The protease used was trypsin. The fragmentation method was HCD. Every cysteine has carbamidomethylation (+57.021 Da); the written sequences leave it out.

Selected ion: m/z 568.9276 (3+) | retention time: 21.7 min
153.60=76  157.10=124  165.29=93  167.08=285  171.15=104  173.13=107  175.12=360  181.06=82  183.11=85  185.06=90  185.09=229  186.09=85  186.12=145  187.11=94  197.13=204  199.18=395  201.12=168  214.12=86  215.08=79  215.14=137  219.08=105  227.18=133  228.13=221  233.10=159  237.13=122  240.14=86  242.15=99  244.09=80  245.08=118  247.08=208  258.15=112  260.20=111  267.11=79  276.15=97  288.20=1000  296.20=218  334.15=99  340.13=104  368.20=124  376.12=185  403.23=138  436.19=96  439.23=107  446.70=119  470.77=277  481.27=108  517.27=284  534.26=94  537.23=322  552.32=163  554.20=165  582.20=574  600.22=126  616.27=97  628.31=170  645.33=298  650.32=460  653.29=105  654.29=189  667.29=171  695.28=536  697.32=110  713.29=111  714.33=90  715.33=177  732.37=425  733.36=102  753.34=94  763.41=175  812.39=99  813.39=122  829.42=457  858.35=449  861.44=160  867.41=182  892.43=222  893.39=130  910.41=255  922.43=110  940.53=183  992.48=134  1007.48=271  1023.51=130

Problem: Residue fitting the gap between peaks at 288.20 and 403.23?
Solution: Between the peaks lies a gap of 115.03, matching aspartate (D), for which the residue mass is 115.03.

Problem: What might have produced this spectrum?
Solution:
1. EMSDHIYPSQNDIR	99%

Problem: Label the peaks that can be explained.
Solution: y1 at 175.12, a2 at 233.10, y2 at 288.20, y3 at 403.23, y4 at 517.27, b5-H2O at 582.20, y5-NH3 at 628.31, y5 at 645.33, b6-H2O at 695.28, b6 at 713.29, y12-NH3 2+ at 714.33, y6-NH3 at 715.33, y6 at 732.37, y7-NH3 at 812.39, y7 at 829.42, b7-H2O at 858.35, y8 at 992.48
Likely interfering peptide: MDEIITCEK, charge 2, m/z 569.76; its peaks: b2 at 247.08, y2 at 276.15, b3 at 376.12, y3 at 436.19, y4 at 537.23, y5 at 650.32, y8 at 1007.48